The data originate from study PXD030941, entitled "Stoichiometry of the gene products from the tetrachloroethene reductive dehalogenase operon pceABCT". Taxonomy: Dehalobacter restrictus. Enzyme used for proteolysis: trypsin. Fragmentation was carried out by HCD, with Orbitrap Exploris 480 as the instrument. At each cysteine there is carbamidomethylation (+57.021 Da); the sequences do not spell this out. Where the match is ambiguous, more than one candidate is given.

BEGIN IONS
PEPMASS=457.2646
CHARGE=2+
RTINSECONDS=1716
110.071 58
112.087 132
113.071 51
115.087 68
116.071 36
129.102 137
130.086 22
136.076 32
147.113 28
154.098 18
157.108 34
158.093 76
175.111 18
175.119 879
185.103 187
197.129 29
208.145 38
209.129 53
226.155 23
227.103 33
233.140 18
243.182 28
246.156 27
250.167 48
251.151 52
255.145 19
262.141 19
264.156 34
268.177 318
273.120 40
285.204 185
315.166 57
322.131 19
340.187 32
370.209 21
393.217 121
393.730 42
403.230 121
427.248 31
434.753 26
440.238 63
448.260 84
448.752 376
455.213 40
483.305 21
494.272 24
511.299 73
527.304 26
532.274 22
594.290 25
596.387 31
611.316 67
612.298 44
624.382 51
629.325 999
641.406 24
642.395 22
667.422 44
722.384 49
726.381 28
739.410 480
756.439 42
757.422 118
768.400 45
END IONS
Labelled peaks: 175.119 = y1 +R | 403.230 = y3 +LD | 532.274 = y4 +E | 629.325 = y5 +P | 315.166 = y5²⁺ | 393.217 = y6²⁺ +R | 285.204 = b2 +KR | 511.299 = b4 +PE | 624.382 = b5 +L | 739.410 = b6 +D | 370.209 = b6²⁺ | 157.108 = y1-H2O | 158.093 = y1-NH3 | 273.120 = y2-NH3 | 611.316 = y5-H2O | 612.298 = y5-NH3 | 768.400 = y6-NH3 | 268.177 = b2-NH3 | 494.272 = b4-NH3 | 722.384 = b6-NH3 | 483.305 = a4 | 596.387 = a5 | 448.260 = parent-H2O²⁺ | 448.752 = parent-NH3²⁺ | 227.103 = PE internal | 340.187 = PEL internal | 455.213 = PELD internal | 112.087 = immonium R-NH3
Best match: KRPELDR (very strong)
Modified residues: none
Monoisotopic mass: 912.5141 Da
Precursor error: +0.6 ppm
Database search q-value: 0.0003
Protein match: Isoleucine--tRNA ligase (ileS, A0A857DG91)
Protein's organism: Dehalobacter restrictus